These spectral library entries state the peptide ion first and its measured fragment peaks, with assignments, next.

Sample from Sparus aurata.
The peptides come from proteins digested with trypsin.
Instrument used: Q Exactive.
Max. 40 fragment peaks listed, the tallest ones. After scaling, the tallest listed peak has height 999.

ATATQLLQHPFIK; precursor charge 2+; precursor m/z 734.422
1201.617 <186>
1025.560 <376>
995.600 <336> y(8)
882.516 <303> y(7)
857.469 <411>
837.487 <252>
769.432 <180> y(6)
701.344 <584>
650.821 <707>
641.375 <173> y(5)
639.381 <169>
568.345 <239>
504.317 <705> y(4)
327.165 <180> b(4)-H2O
325.186 <157>
297.155 <166>
267.108 <419>
260.196 <372> y(2)
249.097 <165>
245.128 <288> int(PF)
244.165 <226>
239.113 <179>
230.113 <241> int(TQ)
226.118 <533> b(3)-H2O
218.149 <268>
217.133 <346> int(PF-CO)
173.092 <411> b(2)
171.112 <214>
169.097 <205>
159.091 <154>
155.081 <407> b(2)-H2O
147.112 <859> y(1)
145.097 <229> a(2)
143.118 <297>
136.075 <262>
130.086 <434> y(1)-NH3
129.102 <828> y(1)-H2O
120.081 <820> Imm-F
110.071 <999> Imm-H
104.053 <205>
Conf.: 99%

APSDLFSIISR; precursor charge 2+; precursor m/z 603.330
1037.556 <861> y(9)
950.524 <392> y(8)
835.498 <413> y(7)
799.354 <121>
728.317 <162>
722.415 <948> y(6)
670.245 <117>
597.277 <148>
575.348 <702> y(5)
567.808 <343> y(10)++
488.316 <147> y(4)
484.237 <84> b(5)
466.238 <135>
456.242 <168> a(5)
413.201 <175> int(PSDL)
385.205 <141>
375.233 <171> y(3)
373.115 <131>
371.154 <260> b(4)
353.143 <57> b(4)-H2O
300.117 <521> int(PSD)
298.138 <85>
282.107 <120> int(PSD-H2O)
262.149 <150> y(2)
256.127 <95> b(3)
227.174 <64> int(II)
213.086 <73>
201.122 <78> int(SI)
199.179 <236> int(II-CO)
185.091 <191> int(PS)
175.118 <246> y(1)
169.096 <479> b(2)
157.096 <162> int(PS-CO)
141.101 <695> a(2)
136.075 <146>
129.102 <70>
120.080 <121> Imm-F
110.071 <60>
104.053 <126>
86.097 <999> Imm-L/I
Conf.: 99%

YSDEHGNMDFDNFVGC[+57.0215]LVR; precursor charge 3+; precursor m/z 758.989
1425.491 <113> b(12)
1311.453 <88> b(11)
1229.619 <67>
1228.616 <67>
1081.528 <81>
1079.523 <84> y(9)
1073.554 <84>
1049.357 <209> b(9)
974.484 <99>
964.500 <119> y(8)
934.331 <61> b(8)
898.497 <64>
850.457 <174> y(7)
843.447 <65>
811.461 <103>
803.293 <71> b(7)
796.397 <65>
703.388 <605> y(6)
659.329 <105>
604.321 <999> y(5)
547.299 <82> y(4)
406.236 <97>
359.190 <102>
331.143 <60> int(GC[+57.0215]L)
263.101 <74> int(DF)
235.107 <84> int(DF-CO)
230.076 <60> int(DN)
229.117 <61>
223.106 <62> a(2)
215.138 <61>
211.143 <71>
201.122 <125>
197.128 <66>
187.143 <105>
187.107 <94>
185.164 <94>
183.148 <95>
175.118 <222> y(1)
173.128 <61>
169.133 <87>
Conf.: 99%

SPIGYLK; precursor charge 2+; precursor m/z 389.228
620.374 <85>
593.363 <214> y(5)
480.280 <304> y(4)
431.227 <46> int(PIGY)
374.238 <133>
345.711 <348> y(6)++
334.174 <123> int(IGY)
275.170 <92>
260.196 <157> y(2)
247.143 <56>
244.164 <115>
223.063 <53>
221.091 <62> int(GY)
219.148 <98>
219.112 <65>
211.143 <61> int(PI)
201.122 <47>
186.087 <64>
185.091 <212> b(2)
183.148 <224> int(PI-CO)
175.118 <99>
173.128 <75>
157.097 <477> a(2)
147.112 <381> y(1)
136.075 <336> Imm-Y
130.086 <181> y(1)-NH3
129.102 <787> y(1)-H2O
129.065 <46>
120.081 <593>
110.071 <136>
104.053 <49>
101.071 <47>
86.097 <999> Imm-L/I
84.081 <214> Imm-K-NH3
84.045 <68>
74.060 <59>
72.081 <383>
70.066 <845> Imm-P
60.045 <227> a(1)
56.050 <47>
Conf.: 99%

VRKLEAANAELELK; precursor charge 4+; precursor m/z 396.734
662.384 <214>
613.353 <207> y(5)-H2O
593.309 <445>
569.338 <714>
565.332 <491>
529.310 <231>
502.321 <753> y(4)
480.225 <152>
477.278 <198> b(9)++
472.285 <481>
454.766 <187>
441.759 <250> b(8)++
433.246 <229> b(8)-NH3++
389.238 <221> y(3)
384.737 <277> b(7)++
371.225 <487> y(3)-H2O
370.740 <191>
349.220 <232> b(6)++
347.683 <273>
333.190 <185>
306.143 <172>
285.172 <762>
260.195 <938> y(2)
243.133 <454>
225.122 <198>
215.138 <429>
201.122 <855>
197.127 <771>
175.118 <299>
173.128 <944>
147.112 <999> y(1)
143.081 <175>
136.075 <349>
130.086 <549> y(1)-NH3
130.049 <176>
129.102 <909> y(1)-H2O
126.054 <274>
120.080 <561> b(2)-NH3++
115.086 <176>
110.071 <247>
Conf.: 99%